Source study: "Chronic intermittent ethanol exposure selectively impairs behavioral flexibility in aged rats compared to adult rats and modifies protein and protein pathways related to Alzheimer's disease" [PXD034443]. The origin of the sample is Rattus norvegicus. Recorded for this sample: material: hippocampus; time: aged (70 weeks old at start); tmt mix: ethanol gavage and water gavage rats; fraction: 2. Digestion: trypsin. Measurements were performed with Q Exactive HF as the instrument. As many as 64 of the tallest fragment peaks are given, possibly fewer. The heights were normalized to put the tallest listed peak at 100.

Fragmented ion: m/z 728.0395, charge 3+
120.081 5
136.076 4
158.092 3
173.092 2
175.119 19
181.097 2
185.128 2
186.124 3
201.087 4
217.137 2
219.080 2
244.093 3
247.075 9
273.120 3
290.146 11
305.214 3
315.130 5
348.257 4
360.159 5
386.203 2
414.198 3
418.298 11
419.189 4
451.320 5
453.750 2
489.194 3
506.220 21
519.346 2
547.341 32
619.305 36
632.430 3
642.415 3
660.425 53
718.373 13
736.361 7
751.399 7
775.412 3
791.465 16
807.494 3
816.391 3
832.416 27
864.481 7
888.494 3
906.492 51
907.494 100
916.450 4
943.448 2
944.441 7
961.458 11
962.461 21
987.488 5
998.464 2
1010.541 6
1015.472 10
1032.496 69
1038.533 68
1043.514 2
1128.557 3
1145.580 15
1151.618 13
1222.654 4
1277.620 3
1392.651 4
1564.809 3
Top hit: [TMTpro]-LELMDMIAENVLSEDR
Conf.: very strong
Monoisotopic mass: 2181.0982 Da
Intensity explained: 60%
Bond coverage: 15 of 15
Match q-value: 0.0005
Protein: Vacuolar protein sorting-associated protein 33A (Vps33a, Q63615)
Order taken from the database: none
Interpreted peaks:
- 158.092: y1-NH3
- 173.092: int AE-CO
- 175.119: y1
- 185.128: int IA
- 201.087: int AE
- 219.080: int MD-CO
- 244.093: int EN
- 247.075: int MD
- 273.120: y2-NH3
- 290.146: y2
- 305.214: tag ion
- 315.130: int AEN
- 360.159: int LMD
- 414.198: int AENV
- 418.298: b1
- 419.189: y3
- 489.194: y4-NH3
- 506.220: y4
- 519.346: a2
- 547.341: b2
- 619.305: y5
- 632.430: a3
- 642.415: b3-H2O
- 660.425: b3
- 718.373: y6
- 791.465: b4
- 832.416: y7
- 906.492: b5
- 943.448: y8-H2O
- 961.458: y8
- 1015.472: y9-NH3
- 1032.496: y9
- 1128.557: y10-NH3
- 1145.580: y10